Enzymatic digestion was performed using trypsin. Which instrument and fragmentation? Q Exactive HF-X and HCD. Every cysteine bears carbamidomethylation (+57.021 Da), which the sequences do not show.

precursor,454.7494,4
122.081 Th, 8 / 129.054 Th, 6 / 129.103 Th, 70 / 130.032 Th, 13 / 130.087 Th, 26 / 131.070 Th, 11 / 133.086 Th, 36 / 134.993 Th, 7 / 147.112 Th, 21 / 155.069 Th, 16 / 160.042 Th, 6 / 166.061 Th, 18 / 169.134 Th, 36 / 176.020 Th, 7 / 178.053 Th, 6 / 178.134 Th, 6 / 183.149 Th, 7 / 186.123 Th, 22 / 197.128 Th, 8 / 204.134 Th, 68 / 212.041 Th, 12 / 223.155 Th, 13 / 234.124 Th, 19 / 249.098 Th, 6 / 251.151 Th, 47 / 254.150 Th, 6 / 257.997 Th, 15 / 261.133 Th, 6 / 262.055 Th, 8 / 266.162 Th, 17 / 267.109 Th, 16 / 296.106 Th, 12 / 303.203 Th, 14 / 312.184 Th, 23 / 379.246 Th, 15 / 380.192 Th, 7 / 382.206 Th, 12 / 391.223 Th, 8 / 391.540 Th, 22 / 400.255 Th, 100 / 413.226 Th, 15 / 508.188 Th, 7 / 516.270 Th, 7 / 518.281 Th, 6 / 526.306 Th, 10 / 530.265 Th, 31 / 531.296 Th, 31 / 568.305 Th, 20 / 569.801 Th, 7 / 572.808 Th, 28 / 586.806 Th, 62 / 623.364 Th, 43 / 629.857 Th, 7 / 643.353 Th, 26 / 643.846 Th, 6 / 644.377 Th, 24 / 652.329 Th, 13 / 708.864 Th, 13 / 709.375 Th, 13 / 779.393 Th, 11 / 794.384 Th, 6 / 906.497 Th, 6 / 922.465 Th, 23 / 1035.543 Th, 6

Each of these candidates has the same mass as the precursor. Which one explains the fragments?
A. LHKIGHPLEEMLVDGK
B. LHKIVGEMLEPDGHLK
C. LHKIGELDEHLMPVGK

LHKIGELDEHLMPVGK, option C.

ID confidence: 0.99
What each peak is: [(129.10, "y1-H2O"), (130.09, "y1-NH3"), (147.11, "y1"), (169.13, "internal PV-CO"), (186.12, "y2-H2O"), (197.13, "internal PV"), (204.13, "y2"), (223.16, "a2"), (249.10, "internal EH-H2O"), (251.15, "b2"), (254.15, "internal PVG"), (266.16, "internal HK"), (267.11, "internal EH"), (303.20, "y3"), (379.25, "b3"), (380.19, "internal EHL"), (391.22, "y7 2+"), (391.54, "b10 3+"), (400.26, "y4"), (518.28, "b9 2+"), (531.30, "y5"), (568.31, "y15 3+"), (569.80, "y10 2+"), (586.81, "b10 2+"), (643.35, "b11 2+"), (644.38, "y6"), (708.86, "b12 2+"), (906.50, "b8"), (1035.54, "b9")]